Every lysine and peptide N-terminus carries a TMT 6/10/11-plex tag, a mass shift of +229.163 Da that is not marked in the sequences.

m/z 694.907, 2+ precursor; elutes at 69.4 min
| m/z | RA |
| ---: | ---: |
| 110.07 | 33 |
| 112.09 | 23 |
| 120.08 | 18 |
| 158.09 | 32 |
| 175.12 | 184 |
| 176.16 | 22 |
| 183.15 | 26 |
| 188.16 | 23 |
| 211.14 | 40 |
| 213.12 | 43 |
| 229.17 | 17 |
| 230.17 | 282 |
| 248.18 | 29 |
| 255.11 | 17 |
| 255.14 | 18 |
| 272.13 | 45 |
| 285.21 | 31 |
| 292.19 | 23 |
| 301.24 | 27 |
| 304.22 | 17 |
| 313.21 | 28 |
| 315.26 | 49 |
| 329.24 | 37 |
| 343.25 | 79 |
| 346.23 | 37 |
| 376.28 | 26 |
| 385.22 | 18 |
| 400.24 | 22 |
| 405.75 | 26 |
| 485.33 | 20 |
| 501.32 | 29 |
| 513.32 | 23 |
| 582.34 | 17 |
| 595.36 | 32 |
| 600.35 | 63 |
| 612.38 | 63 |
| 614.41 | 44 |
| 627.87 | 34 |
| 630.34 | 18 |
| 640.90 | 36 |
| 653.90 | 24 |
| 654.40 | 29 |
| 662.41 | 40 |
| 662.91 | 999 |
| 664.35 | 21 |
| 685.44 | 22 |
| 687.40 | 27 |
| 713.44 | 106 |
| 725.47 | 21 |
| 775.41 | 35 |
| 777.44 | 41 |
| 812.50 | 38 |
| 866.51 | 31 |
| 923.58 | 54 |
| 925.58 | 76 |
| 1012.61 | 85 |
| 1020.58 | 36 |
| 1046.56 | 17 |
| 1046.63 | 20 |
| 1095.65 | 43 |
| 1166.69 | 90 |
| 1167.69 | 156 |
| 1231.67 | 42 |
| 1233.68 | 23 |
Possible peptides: {"M(+15.99)SLSLPLINR": "near certain"}
Calculated monoisotopic mass: 1387.8060 Da
Explained intensity: 60%
Cleavages seen: 6 of 9
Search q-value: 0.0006
Species: Equus caballus
Measured neutral mass: 1387.799 Da
Interpreted peaks:
* 662.91 = p-CH4SO++
* 230.17 = cleaved tag
* 175.12 = y1+
* 713.44 = b5-CH4SO+
* 1012.61 = y9+
* 925.58 = y8+
* 600.35 = b4-CH4SO+
* 612.38 = y5+
* 923.58 = b7-CH4SO+
* 272.13 = y2-NH3+
* 777.44 = b5+
* 812.50 = y7+
* 595.36 = y5-NH3+
* 158.09 = y1-NH3+
* 513.32 = b3-CH4SO+
* 112.09 = immonium R-NH3
* 400.24 = b2-CH4SO+
* 725.47 = y6+
* 664.35 = b4+
* 385.22 = y3-NH3+

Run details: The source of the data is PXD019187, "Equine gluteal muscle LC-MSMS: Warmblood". The sample derives from Equus caballus. Experimental condition: strain: Warmblood; material: gluteus medius muscle; mixed groups: myofibrillar myopathy and control horses in one TMT10 set; extract: RIPA buffer protein extract, tryptic peptides. Enzyme used for proteolysis: trypsin. What were the spectra measured on? Q Exactive HF.